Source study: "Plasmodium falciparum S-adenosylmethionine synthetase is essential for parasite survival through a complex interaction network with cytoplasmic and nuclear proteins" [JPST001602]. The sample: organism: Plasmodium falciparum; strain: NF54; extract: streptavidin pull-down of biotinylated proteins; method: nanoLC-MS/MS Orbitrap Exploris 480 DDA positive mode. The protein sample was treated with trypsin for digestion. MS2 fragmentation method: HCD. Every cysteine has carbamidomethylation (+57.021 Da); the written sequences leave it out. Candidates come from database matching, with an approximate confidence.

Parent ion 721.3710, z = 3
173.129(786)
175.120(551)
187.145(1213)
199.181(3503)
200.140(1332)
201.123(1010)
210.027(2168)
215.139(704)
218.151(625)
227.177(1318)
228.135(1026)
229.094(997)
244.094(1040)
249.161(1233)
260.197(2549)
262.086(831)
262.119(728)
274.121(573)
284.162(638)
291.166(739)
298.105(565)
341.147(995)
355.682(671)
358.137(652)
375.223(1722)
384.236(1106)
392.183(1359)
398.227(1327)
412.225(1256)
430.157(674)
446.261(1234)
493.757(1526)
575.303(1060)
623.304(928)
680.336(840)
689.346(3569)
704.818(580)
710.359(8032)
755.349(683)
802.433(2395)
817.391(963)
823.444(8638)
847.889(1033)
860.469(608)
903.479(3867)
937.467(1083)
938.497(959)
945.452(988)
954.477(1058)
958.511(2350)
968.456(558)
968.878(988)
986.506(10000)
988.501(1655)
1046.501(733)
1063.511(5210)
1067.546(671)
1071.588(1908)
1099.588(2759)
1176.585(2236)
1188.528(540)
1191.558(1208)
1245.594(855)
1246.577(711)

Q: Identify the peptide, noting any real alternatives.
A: NIRPNDLYLCTLNEADLK
How sure: firm

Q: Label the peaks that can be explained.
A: [(986.506, "b8+"), (823.444, "b7+"), (710.359, "b6+"), (1063.511, "y9+"), (903.479, "y8+"), (689.346, "y6+"), (1099.588, "b9+"), (260.197, "y2+"), (802.433, "y7+"), (958.511, "a8+"), (1176.585, "y10+"), (1071.588, "a9+"), (375.223, "y3+"), (493.757, "b8++"), (392.183, "int. DLY"), (200.140, "a2+"), (412.225, "b7++"), (446.261, "y4+"), (187.145, "int. TL-CO"), (384.236, "b3+"), (575.303, "y5+"), (244.094, "int. NE"), (228.135, "b2+"), (262.086, "int. CT"), (215.139, "int. TL"), (430.157, "int. NEAD"), (355.682, "b6++"), (274.121, "int. LC")]

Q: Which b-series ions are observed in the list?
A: b2, b3, b6, b7, b8 and b9.

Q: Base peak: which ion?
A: Peak at m/z 986.506, assigned b8+: the first 8 residues (NIRPNDLY), charge 1+.

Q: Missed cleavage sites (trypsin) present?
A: Zero.